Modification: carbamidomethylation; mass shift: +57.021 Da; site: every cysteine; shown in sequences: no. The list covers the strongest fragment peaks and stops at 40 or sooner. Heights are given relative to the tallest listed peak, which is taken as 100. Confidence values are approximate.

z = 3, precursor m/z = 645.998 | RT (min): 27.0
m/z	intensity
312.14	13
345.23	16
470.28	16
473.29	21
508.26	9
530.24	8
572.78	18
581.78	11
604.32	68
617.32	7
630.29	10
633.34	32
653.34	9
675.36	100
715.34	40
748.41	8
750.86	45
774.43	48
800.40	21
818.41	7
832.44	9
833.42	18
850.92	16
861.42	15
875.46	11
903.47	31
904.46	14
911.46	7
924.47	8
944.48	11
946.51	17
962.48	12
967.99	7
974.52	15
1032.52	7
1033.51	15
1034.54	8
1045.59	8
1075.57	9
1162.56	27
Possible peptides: {"GKANVYPMTAEVAMQLGR": "firm"}
Elemental formula: C83H138N24O25S2
Monoisotopic mass: 1934.9706 Da
Matched intensity: 61%
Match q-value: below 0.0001
Organism: Myxococcus xanthus
Neutral mass: 1934.972 Da
Order taken from the database: G1-V5, P7-M8, L16-R18
Fragment matches: 675.36: y6; 604.32: y5; 774.43: y7; 633.34: b6; 903.47: y8; 1162.56: b11; 473.29: y4; 572.78: b11-H2O^2+; 345.23: y3; 470.28: b5; 974.52: y9; 1033.51: b10; 861.42: b8; 962.48: b9; 944.48: b9-H2O; 581.78: b11^2+; 508.26: b10-H2O^2+; 1075.57: y10

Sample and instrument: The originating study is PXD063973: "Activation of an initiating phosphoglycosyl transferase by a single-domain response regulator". The origin of the sample is Myxococcus xanthus DK 1622. Recorded for this sample: strain: DK1622 background; material: cells. Digestion was done with trypsin. How were the spectra acquired? On Orbitrap Exploris 480, using HCD.